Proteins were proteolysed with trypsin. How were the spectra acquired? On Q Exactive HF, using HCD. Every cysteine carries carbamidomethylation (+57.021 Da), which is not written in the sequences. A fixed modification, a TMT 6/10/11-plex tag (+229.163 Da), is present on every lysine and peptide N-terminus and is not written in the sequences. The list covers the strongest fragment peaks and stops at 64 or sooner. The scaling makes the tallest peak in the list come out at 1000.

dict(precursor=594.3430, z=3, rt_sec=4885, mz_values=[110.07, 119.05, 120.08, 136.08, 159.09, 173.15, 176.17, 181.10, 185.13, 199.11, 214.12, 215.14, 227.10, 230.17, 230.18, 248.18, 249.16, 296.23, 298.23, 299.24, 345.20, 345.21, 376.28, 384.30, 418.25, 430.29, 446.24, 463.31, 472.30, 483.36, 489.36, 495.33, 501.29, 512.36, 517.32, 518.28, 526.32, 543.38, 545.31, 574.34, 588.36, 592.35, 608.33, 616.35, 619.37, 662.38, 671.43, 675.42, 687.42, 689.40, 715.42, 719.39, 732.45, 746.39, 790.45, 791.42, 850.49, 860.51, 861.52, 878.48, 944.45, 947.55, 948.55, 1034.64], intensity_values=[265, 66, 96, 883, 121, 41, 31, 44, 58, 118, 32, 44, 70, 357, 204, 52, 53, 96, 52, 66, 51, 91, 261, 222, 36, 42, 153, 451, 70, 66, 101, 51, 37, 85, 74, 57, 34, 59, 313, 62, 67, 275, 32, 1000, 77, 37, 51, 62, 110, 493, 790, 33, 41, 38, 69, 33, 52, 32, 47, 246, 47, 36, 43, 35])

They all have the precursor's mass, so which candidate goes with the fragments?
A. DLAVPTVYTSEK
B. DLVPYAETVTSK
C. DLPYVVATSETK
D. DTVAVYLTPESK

(D)
In terms of matched b and y ions, the counts are 4 for A, 4 for B, 3 for C and 12 for D.

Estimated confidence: 0.99
Fragment matches: [(136.08, "imm Y"), (181.10, "int. TP-H2O"), (199.11, "int. TP"), (215.14, "int. LT"), (227.10, "int. PE"), (230.17, "intact tag"), (345.20, "b1"), (345.21, "y4²⁺"), (376.28, "y1"), (418.25, "a2"), (446.24, "b2"), (463.31, "y2"), (517.32, "a3"), (545.31, "b3"), (574.34, "y3-H2O"), (588.36, "a4"), (592.35, "y3"), (616.35, "b4"), (687.42, "a5"), (689.40, "y4"), (715.42, "b5"), (790.45, "y5"), (850.49, "a6"), (878.48, "b6")]